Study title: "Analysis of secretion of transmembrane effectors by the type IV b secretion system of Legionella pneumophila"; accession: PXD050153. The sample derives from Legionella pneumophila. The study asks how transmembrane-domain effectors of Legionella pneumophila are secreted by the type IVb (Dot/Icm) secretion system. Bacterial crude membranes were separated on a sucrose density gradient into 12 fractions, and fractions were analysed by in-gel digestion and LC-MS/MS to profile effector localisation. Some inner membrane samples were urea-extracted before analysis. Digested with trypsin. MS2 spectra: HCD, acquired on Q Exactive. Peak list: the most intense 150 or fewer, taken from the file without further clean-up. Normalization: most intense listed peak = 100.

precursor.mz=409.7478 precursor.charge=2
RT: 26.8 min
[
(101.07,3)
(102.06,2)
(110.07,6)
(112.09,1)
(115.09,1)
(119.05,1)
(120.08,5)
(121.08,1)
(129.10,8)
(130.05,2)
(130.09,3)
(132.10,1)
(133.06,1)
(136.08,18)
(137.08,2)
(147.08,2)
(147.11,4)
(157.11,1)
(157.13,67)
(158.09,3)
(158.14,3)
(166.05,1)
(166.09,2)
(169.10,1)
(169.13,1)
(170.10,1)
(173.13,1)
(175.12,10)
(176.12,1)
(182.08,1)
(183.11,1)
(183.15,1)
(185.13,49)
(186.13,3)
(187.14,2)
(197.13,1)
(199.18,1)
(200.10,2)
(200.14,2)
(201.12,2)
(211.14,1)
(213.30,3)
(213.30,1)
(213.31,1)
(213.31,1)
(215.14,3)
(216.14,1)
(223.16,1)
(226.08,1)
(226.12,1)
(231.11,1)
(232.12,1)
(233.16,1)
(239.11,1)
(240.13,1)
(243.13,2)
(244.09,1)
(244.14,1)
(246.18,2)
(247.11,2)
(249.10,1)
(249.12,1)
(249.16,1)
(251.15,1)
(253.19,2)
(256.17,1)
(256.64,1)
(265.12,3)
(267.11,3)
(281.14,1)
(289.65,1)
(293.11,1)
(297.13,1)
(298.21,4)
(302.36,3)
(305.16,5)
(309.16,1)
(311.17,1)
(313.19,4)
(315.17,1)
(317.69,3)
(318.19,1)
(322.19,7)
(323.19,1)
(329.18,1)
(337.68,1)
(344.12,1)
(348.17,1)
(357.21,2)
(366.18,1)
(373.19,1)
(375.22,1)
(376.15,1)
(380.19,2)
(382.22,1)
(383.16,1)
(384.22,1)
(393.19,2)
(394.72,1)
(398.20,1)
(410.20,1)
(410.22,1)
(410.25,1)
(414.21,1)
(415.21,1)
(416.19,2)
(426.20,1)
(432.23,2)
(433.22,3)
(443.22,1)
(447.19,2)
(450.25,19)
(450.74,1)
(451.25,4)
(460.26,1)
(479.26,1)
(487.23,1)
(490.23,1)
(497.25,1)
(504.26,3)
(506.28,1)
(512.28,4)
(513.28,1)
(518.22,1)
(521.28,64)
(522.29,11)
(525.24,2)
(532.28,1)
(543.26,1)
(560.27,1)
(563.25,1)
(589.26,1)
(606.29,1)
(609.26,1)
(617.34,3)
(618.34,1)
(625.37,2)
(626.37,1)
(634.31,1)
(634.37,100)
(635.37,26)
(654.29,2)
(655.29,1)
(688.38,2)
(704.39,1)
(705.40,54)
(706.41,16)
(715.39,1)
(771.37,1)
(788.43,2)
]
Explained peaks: 175.12 y1 +R, 322.19 y2 +F, 450.25 y3 +Q, 521.28 y4 +A, 634.37 y5 +L, 317.69 y5^2, 705.40 y6 +A, 185.13 b2 +LA, 298.21 b3 +L, 157.11 y1-18, 158.09 y1-17, 305.16 y2-17, 432.23 y3-18, 433.22 y3-17, 504.26 y4-17, 617.34 y5-17, 688.38 y6-17, 157.13 a2, 200.10 internal AQ, 256.17 internal ALA, 313.19 internal LAQ, 384.22 internal ALAQ, 460.26 internal LAQF, 101.07 imm. Q, 112.09 imm. R-17, 120.08 imm. F, 121.08 imm. F+i, 158.14 a2+i, 176.12 y1+i, 186.13 b2+i, 318.19 y5^2+i, 323.19 y2+i, 451.25 y3+i, 522.29 y4+i, 618.34 y5-17+i, 635.37 y5+i, 706.41 y6+i
What it could be:
1) LALAQFR - 99%
Modified residues: none
Molecular formula: C38H63N11O9
Mass error: +0.0 ppm
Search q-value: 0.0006
Protein's organism: Legionella pneumophila
Neutral mass: 817.481 Da
Stretches of unproven order: none